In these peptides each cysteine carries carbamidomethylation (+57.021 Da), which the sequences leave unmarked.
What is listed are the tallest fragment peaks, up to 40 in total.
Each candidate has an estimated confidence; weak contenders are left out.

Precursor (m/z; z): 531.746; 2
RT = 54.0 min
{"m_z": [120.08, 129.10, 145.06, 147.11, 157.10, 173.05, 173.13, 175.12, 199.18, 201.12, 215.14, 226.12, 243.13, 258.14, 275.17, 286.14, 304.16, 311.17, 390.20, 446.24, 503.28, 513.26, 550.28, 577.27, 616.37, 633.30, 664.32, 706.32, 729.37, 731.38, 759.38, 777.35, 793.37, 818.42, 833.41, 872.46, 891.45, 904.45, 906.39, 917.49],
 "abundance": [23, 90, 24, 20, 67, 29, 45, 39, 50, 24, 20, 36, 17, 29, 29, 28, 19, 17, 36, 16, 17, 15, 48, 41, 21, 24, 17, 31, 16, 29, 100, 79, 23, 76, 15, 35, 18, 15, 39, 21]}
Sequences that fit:
- (+43.01)-LEAEMEAAR (prob. 0.99)
PTMs: carbamylation on the N-terminus; Formula: C42H71N13O17S; Bond coverage: 6 of 8
Ions assigned: {"a_1": 129.10, "b_1": 157.10, "y_1": 175.12, "a_2": 258.14, "b_2": 286.14, "y_4": 446.24, "y_5": 577.27, "y_6": 706.32, "y_7": 777.35, "y_8": 906.39}

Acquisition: The origin of the sample is Homo sapiens. Recorded for this sample: run type: fraction series; strain: HEK293; material: cells; dose: 1 mg peptide; fraction: 01. Proteins were subjected to digestion with trypsin. The data were collected using HCD fragmentation.